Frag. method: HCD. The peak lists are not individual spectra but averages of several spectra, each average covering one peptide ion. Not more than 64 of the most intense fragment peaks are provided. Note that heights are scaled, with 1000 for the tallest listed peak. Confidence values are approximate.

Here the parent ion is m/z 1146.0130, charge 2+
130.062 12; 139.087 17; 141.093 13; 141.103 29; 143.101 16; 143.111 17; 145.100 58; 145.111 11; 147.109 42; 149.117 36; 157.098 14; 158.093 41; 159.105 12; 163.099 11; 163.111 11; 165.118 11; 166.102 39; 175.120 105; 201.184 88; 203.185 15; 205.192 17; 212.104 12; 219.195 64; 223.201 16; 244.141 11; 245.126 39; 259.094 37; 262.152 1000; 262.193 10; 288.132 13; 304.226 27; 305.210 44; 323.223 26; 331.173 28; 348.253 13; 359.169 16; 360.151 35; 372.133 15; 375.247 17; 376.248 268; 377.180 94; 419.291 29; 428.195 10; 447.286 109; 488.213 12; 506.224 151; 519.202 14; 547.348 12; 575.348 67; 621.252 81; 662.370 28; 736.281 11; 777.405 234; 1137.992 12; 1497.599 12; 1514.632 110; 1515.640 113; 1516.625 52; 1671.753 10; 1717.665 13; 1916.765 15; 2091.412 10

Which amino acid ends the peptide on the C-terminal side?
R (arginine).

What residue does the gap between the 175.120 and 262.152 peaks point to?
Delta = 87.032; match: serine (S) (residue mass 87.032).

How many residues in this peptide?
Residue count: 17.

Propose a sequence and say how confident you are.
[iTRAQ8plex]-AAQSDPNC[Carbamidomethyl]FFIDDEN[Deamidated]SR - firm

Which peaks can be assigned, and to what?
y1-NH3 at 158.093, y1 at 175.120, int(PN) at 212.104, y2-H2O at 244.141, y2-NH3 at 245.126, y2 at 262.152, whole tag at 305.210, a1 at 348.253, y3-H2O at 359.169, y3-NH3 at 360.151, int(PNC[Carbamidomethyl]) at 372.133, b1 at 376.248, y3 at 377.180, a2 at 419.291, b2 at 447.286, y4-H2O at 488.213, y4 at 506.224, int(PNC[Carbamidomethyl]F) at 519.202, a3 at 547.348, b3 at 575.348, y5 at 621.252, b4 at 662.370, y6 at 736.281, b5 at 777.405, y12-NH3 at 1497.599, y12 at 1514.632, y12+i at 1515.640, y12+2i at 1516.625

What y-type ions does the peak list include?
y1, y2, y3, y4, y5, y6 and y12.

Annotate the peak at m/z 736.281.
It is y6 at m/z 736.281: the last 6 residues (DDENSR), charge 1+.

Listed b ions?
b1, b2, b3, b4 and b5.